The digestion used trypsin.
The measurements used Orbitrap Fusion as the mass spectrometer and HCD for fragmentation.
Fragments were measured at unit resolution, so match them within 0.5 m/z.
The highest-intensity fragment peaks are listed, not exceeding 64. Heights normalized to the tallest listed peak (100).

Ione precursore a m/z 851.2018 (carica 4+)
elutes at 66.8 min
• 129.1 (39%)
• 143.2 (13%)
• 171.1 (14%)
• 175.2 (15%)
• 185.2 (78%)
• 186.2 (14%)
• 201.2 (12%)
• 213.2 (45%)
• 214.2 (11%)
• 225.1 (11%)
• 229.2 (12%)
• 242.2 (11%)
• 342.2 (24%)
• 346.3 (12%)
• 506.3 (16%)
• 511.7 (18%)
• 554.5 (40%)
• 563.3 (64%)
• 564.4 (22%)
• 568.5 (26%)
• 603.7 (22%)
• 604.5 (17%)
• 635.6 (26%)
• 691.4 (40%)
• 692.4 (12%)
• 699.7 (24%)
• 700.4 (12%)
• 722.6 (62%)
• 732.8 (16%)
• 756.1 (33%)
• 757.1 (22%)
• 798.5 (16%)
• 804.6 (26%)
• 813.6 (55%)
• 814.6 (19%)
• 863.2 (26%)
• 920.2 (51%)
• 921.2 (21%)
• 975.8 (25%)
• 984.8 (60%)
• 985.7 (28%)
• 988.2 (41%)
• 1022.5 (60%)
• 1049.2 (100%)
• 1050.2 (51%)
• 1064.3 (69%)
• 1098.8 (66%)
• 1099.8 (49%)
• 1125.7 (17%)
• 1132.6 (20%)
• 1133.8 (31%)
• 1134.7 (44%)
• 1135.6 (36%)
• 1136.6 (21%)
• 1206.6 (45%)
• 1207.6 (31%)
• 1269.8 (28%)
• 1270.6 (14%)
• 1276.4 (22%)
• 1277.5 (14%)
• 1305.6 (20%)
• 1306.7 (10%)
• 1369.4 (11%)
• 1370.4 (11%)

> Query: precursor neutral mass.
With 1.00728 as the proton mass, (m/z − 1.00728) × 4 = 3400.778 Da.

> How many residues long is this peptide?
Number of residues: 31.

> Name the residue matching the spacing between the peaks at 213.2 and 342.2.
The distance between the peaks is 129.0, which fits the residue mass of glutamate (E), 129.0.

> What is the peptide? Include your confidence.
  VIEVSHWGNIAVEENVDLKHTGAVLKGPFSR - 99%

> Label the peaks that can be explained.
1049.2 y_19 2+, 185.2 a_2, 1064.3 y_29 3+, 1098.8 y_20 2+, 563.3 y_5, 1022.5 b_9, 984.8 y_18 2+, 813.6 y_15 2+, 920.2 y_17 2+, 213.2 b_2, 1206.6 b_11, 988.2 y_27 3+, 691.4 y_6, 756.1 y_14 2+, 1133.8 y_21 2+, 1207.6 b_11 13C, 1269.8 y_12, 568.5 b_10 2+, 804.6 y_7, 863.2 y_16 2+, 635.6 y_12 2+, 342.2 b_3, 699.7 y_13 2+ or y_19 3+, 1276.4 y_24 2+, 564.4 y_5 13C, 1132.6 y_11, 1305.6 b_12, 732.8 y_20 3+, 506.3 y_4, 175.2 y_1, 1270.6 y_12 13C, 346.3 y_6 2+, 692.4 y_6 13C, 1369.4 y_25 2+, 1306.7 b_12 13C

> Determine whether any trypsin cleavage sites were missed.
Missed cleavage count: 2; located after K19 and K26.